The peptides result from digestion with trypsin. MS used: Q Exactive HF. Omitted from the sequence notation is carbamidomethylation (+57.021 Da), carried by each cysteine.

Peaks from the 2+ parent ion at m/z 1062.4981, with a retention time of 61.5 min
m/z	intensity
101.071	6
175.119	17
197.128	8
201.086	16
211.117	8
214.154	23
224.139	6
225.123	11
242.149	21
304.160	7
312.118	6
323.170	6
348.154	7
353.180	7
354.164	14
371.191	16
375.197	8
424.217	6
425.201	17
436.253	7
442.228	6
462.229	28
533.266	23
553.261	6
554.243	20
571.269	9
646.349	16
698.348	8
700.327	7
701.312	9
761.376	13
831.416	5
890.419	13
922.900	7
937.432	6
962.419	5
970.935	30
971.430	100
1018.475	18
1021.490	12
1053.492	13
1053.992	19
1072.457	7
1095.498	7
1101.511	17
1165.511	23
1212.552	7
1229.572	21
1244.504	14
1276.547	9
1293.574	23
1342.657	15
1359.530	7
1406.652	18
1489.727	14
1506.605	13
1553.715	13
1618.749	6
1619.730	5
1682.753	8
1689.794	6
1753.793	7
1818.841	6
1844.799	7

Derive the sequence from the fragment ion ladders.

Since the precursor at m/z 1062.4981 has charge 2+, its neutral mass is 2122.982 Da.

The y ladder begins at 19.018 (water plus a proton) and is read from the C-terminus:
y1 175.119: +156.101 = R
y2 304.160: +129.041 = E
y3 375.197: +71.037 = A
y4 462.229: +87.032 = S
y5 533.266: +71.037 = A
y6 646.349: +113.083 = L/I
y7 761.376: +115.027 = D
y8 890.419: +129.043 = E
y9 1018.475: +128.056 = Q
y10 1165.511: +147.036 = M(+15.99)
y11 1293.574: +128.063 = Q
y12 1406.652: +113.078 = L/I
y13 1553.715: +147.063 = F
y14 1682.753: +129.038 = E
y15 1753.793: +71.040 = A
MH+ - last y ion: 370.20 = an unresolved gap

The b ions, taken from the N-terminus, build up from a proton (1.007):
b2 242.149: +241.142 = a gap that may be L/I + Q (this step gives no order)
b3 371.191: +129.042 = E
b4 442.228: +71.037 = A
b5 571.269: +129.041 = E
b7 831.416: +260.147 = a gap that may be F + L/I (this step gives no order)

Combined: (241.142 Da)EAEFLQM[Oxidation]QEDLASAER. These steps give only the mass of each gap. L = Leu or Ile.

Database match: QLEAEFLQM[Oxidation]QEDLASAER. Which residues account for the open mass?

241.142 = QL (calculated 241.143)
Total: 2122.984 Da calculated, 2122.982 Da from the precursor.

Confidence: 99%
Fragment annotation: 101.07 = a1 | 175.12 = y1 | 201.09 = EA internal | 214.15 = a2 | 224.14 = b2-18 | 225.12 = b2-17 | 242.15 = b2 | 304.16 = y2 | 348.15 = AEF internal | 353.18 = b3-18 | 354.16 = b3-17 | 371.19 = b3 | 375.20 = y3 | 424.22 = b4-18 | 425.20 = b4-17 | 442.23 = b4 | 462.23 = y4 | 533.27 = y5 | 553.26 = b5-18 | 554.24 = b5-17 | 571.27 = b5 | 646.35 = y6 | 700.33 = b6-18 | 701.31 = b6-17 | 761.38 = y7 | 831.42 = b7 | 890.42 = y8 | 1018.48 = y9 | 1053.49 = parent-18^2 | 1053.99 = parent-17^2 | 1101.51 = y10-64 | 1165.51 = y10 | 1229.57 = y11-64 | 1276.55 = y11-17 | 1293.57 = y11 | 1342.66 = y12-64 | 1406.65 = y12 | 1489.73 = y13-64 | 1553.72 = y13 | 1682.75 = y14 | 1689.79 = y15-64 | 1753.79 = y15 | 1818.84 = y16-64